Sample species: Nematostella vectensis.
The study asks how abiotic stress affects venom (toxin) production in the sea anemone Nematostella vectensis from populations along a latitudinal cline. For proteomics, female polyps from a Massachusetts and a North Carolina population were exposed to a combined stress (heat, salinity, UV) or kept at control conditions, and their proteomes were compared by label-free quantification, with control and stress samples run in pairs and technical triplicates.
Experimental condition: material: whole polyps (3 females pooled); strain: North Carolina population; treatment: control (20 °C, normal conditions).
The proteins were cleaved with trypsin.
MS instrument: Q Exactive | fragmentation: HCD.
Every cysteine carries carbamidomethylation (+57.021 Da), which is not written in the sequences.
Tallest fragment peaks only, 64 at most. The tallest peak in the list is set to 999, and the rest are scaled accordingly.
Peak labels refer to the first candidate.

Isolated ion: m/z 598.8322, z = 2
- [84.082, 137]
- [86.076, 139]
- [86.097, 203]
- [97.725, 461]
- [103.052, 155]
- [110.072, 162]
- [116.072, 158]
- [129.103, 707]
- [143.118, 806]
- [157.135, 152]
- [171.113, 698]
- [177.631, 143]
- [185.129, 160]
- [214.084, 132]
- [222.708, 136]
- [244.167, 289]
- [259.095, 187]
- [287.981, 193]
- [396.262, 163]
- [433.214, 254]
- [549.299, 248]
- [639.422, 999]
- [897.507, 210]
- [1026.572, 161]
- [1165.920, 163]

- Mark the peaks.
  244.167 = y(2); 639.422 = y(6); 897.507 = y(8); 549.299 = y(10)++; 171.113 = b(2); 129.103 = y(1)-H2O; 143.118 = a(2); 259.095 = EE internal; 396.262 = PLGK internal; 84.082 = immonium K-NH3; 86.097 = immonium L/I

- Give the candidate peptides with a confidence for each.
  VAEEEPLGKPK 0.99

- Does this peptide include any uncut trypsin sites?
  None.

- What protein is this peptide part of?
  Sarcoplasmic reticulum histidine-rich calcium-binding protein (NEMVEDRAFT_v1g232294, A7RUU1), residues 24 to 34.

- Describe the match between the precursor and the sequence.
  Calculation gives m/z 598.8297, hence an error of +4.2 ppm.

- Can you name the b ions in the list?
  b2.